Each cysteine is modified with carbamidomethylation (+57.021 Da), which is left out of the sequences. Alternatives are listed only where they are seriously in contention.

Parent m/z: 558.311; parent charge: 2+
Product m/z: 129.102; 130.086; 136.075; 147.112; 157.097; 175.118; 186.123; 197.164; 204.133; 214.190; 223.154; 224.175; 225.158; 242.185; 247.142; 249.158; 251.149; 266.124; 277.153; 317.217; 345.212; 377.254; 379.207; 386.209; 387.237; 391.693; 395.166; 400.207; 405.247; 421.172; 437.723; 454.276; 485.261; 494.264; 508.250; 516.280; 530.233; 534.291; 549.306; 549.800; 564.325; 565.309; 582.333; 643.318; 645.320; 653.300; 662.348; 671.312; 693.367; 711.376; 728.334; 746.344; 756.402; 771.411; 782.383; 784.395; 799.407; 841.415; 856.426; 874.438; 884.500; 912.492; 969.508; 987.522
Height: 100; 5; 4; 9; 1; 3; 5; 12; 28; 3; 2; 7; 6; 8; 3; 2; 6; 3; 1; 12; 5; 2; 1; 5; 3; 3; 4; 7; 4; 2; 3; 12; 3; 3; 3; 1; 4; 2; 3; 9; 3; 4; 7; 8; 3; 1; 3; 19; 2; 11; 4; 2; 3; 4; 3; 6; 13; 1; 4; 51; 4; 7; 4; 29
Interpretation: KLYEQHLGK, 0.99
Elemental formula: C51H82N14O14 | Calculated mass: 1114.6135 Da | Precursor neutral mass: 1114.607 Da | Cleavage: one end was not made by the enzyme | Order taken from the database: none
Assigned peaks: {"y1-H2O": 129.102, "y1-NH3": 130.086, "imm. Y": 136.075, "y1": 147.112, "y2-H2O": 186.123, "y2": 204.133, "a2": 214.190, "int HL-CO": 223.154, "b2-H2O": 224.175, "b2-NH3": 225.158, "b2": 242.185, "int LY-CO": 249.158, "int HL": 251.149, "int QH": 266.124, "int LY": 277.153, "y3": 317.217, "a3": 377.254, "int QHL": 379.207, "b3-H2O": 387.237, "b6-NH3++": 391.693, "int EQH": 395.166, "b6++": 400.207, "b3": 405.247, "int YEQ": 421.172, "y7++": 437.723, "y4": 454.276, "b8++": 485.261, "y8++": 494.264, "int EQHL": 508.250, "b4-H2O": 516.280, "b4": 534.291, "p-H2O++": 549.306, "p-NH3++": 549.800, "y5-NH3": 565.309, "y5": 582.333, "b5-NH3": 645.320, "b5": 662.348, "y6-H2O": 693.367, "y6": 711.376, "a6": 771.411, "b6-NH3": 782.383, "b6": 799.407, "y7-H2O": 856.426, "y7": 874.438, "a7": 884.500, "b7": 912.492, "b8": 969.508, "y8": 987.522}

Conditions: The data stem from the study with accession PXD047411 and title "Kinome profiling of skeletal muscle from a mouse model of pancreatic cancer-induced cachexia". The sample material stems from Mus musculus. Proteins were digested with trypsin. Instrument: Q Exactive HF (fragmentation by HCD).